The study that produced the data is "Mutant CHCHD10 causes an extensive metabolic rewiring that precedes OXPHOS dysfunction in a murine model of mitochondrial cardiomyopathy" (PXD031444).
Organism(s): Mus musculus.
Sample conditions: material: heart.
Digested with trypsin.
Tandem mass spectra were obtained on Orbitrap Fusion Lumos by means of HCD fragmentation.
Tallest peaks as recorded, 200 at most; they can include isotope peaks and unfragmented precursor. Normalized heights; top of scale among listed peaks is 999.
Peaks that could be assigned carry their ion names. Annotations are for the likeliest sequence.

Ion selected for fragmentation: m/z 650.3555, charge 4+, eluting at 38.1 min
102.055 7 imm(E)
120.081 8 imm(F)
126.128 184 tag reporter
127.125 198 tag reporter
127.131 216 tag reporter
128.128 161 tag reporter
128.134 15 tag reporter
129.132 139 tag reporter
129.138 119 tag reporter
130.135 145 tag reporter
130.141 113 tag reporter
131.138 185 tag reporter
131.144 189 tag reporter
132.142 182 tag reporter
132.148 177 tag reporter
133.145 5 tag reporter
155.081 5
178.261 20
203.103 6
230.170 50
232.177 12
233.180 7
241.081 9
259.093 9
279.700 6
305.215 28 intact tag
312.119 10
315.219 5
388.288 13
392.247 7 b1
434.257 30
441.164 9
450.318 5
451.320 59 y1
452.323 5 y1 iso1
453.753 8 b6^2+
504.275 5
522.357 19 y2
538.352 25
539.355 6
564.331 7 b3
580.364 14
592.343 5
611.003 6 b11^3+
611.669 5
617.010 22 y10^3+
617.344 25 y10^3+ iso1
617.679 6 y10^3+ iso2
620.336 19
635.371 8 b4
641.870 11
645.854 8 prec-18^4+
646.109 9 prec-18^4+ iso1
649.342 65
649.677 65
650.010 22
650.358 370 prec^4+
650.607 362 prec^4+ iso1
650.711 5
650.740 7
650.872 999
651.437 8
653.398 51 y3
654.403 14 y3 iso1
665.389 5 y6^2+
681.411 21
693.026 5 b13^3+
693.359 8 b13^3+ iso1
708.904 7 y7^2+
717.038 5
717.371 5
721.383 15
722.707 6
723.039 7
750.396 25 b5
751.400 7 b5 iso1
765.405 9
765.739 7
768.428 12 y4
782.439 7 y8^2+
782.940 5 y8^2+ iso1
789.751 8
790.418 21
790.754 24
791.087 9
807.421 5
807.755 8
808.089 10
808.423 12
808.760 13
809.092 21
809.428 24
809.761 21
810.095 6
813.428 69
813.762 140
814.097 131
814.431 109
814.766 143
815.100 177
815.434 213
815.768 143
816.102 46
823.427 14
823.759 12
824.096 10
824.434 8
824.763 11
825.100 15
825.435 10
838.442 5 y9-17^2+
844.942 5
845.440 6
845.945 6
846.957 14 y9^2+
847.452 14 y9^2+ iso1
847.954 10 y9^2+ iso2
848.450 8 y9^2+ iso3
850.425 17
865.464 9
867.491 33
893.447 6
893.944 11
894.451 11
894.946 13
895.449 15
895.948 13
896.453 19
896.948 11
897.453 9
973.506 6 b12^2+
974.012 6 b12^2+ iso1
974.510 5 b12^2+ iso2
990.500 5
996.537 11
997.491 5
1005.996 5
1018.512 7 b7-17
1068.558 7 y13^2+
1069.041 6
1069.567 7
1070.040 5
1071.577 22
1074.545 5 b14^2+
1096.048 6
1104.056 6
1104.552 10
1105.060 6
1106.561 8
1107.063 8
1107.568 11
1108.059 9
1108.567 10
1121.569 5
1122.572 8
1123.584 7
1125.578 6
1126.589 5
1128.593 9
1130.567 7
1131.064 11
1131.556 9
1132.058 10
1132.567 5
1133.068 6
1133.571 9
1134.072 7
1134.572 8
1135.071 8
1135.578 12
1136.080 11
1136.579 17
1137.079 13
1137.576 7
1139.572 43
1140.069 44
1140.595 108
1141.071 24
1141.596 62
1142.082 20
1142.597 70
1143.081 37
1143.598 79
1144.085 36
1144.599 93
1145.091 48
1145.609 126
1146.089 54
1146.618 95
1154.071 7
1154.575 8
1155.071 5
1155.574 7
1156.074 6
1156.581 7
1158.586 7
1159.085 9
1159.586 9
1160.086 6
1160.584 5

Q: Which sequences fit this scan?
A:
1) [TMTpro]-SATADREFSK[TMTpro]EDMAK[TMTpro] [99%]

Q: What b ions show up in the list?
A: b1, b3, b4, b5, b6, b11, b12, b13 and b14.

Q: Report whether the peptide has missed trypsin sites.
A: 2 left uncut: after R6 and K10.

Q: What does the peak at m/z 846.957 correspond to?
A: m/z 846.957: y9^2+, the last 9 residues (EFSKEDMAK), charge 2+.